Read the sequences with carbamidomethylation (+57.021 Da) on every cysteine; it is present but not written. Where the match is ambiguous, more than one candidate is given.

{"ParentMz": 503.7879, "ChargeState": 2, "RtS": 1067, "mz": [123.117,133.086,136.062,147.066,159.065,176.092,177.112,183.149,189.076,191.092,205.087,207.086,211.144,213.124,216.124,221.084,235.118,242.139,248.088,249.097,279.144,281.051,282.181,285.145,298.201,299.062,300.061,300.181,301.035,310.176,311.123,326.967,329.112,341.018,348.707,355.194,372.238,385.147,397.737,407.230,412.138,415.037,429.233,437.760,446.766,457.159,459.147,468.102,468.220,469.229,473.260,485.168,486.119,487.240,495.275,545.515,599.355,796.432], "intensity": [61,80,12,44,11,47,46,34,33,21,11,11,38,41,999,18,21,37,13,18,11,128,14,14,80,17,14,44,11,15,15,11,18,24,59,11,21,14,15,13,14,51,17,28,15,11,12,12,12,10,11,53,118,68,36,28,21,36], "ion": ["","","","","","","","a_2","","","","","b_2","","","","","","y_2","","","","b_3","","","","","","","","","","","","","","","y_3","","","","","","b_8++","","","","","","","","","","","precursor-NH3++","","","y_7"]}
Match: PLAKVIHDN
Assignment confidence: strong
Monoisotopic mass: 1005.5607 Da | Precursor error: +0.5 ppm | Matched intensity: 8% | From protein: Glyceraldehyde-3-phosphate dehydrogenase (GAPDH, P04406) | Position in protein: 159-167 | Species: Homo sapiens | Order taken from the database: P1-L2, K4-I6

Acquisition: Organism of origin: Homo sapiens. Sample conditions: strain: A375; material: melanoma cells; extract: MHC class I immunopeptides (mild acid elution); method: Orbitrap Astral, data dependent acquisition. The peptides were not produced by a protease digestion step. Peptide fragmentation: HCD.